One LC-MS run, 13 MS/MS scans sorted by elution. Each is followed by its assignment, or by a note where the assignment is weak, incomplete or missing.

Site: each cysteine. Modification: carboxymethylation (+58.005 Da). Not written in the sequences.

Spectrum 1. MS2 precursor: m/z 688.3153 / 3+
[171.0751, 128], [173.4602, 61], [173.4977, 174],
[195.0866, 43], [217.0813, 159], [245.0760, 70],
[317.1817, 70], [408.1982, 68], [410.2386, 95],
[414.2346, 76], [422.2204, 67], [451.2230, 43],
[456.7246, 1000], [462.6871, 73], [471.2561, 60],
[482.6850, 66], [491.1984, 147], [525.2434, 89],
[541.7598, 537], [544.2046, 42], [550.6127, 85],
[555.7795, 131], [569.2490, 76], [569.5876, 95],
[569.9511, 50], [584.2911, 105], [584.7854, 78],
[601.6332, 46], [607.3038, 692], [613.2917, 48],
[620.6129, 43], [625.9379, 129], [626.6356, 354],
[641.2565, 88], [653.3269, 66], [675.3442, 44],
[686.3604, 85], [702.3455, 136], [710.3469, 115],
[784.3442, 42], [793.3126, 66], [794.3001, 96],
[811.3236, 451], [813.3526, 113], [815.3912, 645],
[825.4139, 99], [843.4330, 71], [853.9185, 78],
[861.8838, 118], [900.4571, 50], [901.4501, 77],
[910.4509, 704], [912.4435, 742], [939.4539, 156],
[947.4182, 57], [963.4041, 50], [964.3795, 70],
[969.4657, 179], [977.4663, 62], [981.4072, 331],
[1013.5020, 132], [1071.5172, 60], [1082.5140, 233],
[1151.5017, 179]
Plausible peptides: not identified
Observed mass: 2061.924 Da

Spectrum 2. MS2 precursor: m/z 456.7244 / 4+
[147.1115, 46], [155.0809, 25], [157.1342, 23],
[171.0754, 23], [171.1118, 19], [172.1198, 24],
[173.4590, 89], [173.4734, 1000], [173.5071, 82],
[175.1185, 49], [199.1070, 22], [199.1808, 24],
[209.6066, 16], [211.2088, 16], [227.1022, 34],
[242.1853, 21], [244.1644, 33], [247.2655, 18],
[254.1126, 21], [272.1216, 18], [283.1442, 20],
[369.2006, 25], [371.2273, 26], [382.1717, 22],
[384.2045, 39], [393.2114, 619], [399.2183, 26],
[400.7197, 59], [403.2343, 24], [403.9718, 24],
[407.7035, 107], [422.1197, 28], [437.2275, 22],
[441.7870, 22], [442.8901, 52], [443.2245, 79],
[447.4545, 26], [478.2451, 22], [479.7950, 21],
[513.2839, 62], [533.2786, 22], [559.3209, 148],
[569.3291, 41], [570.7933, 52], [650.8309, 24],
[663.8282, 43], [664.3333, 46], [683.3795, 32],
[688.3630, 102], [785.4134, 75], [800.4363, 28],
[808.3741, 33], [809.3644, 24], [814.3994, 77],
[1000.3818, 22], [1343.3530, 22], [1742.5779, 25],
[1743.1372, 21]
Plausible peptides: unidentified
Observed mass: 1822.868 Da

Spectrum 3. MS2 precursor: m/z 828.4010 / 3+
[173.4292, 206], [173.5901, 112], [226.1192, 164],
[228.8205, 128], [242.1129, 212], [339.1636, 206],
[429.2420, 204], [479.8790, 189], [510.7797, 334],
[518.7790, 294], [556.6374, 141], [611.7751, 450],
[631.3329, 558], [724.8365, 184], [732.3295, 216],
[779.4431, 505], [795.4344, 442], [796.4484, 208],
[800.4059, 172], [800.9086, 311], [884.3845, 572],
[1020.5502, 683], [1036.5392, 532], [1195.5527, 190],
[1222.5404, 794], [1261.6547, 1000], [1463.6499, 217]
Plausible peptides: not identified
Observed mass: 2482.181 Da

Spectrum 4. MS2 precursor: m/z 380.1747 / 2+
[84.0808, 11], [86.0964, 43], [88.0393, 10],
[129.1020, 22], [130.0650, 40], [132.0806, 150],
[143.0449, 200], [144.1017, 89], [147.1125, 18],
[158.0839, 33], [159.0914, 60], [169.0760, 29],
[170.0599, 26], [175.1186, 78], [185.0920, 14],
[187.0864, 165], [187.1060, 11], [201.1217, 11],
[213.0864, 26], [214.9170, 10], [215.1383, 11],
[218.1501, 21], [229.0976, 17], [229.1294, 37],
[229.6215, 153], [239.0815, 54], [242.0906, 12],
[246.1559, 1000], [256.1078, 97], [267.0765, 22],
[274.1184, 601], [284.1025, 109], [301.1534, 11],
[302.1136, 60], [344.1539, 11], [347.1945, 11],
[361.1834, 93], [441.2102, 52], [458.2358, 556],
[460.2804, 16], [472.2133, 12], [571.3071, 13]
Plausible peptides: unknown
Observed mass: 758.335 Da

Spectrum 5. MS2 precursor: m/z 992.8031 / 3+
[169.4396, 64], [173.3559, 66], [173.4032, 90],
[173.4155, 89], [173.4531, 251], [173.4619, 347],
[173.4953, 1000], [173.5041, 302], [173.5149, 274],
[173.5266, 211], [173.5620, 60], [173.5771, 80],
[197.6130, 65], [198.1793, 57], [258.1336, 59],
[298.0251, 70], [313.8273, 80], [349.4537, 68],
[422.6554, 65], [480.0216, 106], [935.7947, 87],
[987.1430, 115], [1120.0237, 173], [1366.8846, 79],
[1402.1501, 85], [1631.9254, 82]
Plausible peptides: no peptide assigned
Observed mass: 2975.387 Da

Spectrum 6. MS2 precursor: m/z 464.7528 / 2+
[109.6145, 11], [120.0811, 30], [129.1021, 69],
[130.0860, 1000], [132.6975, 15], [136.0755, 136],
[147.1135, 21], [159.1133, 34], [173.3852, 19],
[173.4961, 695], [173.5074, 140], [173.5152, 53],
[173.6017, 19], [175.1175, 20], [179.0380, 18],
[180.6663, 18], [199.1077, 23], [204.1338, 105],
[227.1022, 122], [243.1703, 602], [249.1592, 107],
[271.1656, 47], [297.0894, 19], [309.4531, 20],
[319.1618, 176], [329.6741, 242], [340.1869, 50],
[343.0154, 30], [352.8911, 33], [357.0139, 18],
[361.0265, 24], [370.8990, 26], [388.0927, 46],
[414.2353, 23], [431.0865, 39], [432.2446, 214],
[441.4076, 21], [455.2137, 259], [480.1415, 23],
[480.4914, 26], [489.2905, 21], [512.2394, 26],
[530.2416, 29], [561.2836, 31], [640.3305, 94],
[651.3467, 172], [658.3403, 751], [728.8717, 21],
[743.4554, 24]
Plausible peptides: no reliable match
Observed mass: 927.491 Da

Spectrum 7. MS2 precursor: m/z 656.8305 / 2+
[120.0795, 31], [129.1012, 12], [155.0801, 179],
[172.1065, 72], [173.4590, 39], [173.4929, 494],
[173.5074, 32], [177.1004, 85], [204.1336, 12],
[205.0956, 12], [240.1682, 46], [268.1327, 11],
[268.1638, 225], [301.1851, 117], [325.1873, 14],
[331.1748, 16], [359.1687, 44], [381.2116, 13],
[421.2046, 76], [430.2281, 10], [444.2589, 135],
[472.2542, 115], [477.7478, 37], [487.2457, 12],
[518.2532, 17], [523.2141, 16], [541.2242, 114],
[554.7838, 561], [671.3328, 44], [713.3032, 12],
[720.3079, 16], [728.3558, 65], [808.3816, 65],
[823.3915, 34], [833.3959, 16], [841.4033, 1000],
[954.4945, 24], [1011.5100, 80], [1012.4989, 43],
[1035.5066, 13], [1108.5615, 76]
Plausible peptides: no peptide assigned
Observed mass: 1311.646 Da

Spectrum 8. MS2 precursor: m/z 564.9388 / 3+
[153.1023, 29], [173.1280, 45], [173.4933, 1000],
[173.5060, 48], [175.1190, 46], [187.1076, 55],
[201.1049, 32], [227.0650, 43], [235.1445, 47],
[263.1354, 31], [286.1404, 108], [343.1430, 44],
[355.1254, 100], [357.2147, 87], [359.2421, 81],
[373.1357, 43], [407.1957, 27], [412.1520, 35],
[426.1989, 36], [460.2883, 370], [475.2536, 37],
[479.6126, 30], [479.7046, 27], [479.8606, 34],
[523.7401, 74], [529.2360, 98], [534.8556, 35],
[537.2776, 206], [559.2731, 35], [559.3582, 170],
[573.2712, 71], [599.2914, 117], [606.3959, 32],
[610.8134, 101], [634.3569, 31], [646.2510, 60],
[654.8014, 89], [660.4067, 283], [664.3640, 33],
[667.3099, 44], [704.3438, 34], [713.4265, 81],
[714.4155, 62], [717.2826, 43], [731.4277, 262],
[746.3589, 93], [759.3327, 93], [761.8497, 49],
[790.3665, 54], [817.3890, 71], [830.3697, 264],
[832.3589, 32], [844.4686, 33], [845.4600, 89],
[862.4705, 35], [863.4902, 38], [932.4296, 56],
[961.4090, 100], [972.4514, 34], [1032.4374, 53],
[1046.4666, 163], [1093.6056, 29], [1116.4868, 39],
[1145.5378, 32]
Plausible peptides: no reliable match
Observed mass: 1691.795 Da
Some peaks fit a peptide that may have been co-isolated: YSHEEIAMATVTALR [z=3] - 175.1190 [y1], 359.2421 [y3], 460.2883 [y4], 559.3582 [y5], 646.2510 [b5], 660.4067 [y6], 759.3327 [b6], 830.3697 [b7], 961.4090 [b8]

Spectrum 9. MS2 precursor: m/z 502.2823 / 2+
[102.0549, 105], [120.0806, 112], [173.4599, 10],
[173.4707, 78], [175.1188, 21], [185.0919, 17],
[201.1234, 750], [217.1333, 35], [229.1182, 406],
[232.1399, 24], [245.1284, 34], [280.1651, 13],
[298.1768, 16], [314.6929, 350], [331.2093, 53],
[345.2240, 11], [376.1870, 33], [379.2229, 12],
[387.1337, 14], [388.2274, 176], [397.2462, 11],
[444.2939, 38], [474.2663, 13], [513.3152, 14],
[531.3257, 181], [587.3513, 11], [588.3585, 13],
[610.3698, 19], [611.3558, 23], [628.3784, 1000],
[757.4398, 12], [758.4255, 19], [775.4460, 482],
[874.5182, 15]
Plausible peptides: no confident match
Observed mass: 1002.550 Da

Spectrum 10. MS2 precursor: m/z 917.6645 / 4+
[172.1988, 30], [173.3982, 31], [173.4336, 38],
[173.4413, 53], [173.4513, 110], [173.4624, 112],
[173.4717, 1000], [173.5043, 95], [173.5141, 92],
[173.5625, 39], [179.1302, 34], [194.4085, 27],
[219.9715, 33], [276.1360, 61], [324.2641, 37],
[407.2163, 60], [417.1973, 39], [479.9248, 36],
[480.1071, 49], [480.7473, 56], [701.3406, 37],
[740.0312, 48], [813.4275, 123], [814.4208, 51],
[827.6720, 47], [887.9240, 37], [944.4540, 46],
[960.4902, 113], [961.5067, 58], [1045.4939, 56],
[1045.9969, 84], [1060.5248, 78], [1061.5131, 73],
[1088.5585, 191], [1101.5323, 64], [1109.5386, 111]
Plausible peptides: none found
Observed mass: 3666.629 Da

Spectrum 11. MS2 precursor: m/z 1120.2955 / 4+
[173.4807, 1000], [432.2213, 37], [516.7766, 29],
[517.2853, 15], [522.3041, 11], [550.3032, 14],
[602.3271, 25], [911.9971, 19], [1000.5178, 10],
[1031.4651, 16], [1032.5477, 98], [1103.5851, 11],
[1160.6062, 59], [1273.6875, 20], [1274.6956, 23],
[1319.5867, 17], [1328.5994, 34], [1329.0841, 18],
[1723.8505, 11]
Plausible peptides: not identified
Observed mass: 4477.153 Da

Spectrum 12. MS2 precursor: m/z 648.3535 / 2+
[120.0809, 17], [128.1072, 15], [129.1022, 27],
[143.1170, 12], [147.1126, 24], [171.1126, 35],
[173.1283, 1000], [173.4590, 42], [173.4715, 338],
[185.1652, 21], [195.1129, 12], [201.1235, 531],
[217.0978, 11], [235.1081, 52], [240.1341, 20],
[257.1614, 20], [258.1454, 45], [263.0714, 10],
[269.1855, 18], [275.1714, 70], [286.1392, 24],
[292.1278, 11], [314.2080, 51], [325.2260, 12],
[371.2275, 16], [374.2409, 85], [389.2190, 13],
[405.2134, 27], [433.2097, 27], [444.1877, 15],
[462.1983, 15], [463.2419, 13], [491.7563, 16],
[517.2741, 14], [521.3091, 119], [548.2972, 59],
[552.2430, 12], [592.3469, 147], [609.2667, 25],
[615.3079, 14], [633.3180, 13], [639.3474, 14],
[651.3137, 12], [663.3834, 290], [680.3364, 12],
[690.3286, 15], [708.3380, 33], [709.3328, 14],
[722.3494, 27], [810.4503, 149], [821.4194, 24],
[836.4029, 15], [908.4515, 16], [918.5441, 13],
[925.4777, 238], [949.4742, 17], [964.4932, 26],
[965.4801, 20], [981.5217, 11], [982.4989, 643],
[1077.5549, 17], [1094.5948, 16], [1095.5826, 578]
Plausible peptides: unassigned
Observed mass: 1294.692 Da

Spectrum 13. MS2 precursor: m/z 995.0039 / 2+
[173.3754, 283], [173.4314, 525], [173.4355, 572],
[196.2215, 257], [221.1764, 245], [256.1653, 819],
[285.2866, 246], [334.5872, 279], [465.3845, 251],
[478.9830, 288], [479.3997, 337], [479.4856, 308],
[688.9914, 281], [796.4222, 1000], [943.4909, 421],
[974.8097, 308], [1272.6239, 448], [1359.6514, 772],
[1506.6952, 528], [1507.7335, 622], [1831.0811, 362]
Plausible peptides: unassigned
Observed mass: 1987.993 Da

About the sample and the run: Origin (species): Sus scrofa. The sample: material: vocal fold; treatment: native (not decellularized). Cleaved with trypsin. Instrument = Orbitrap Fusion.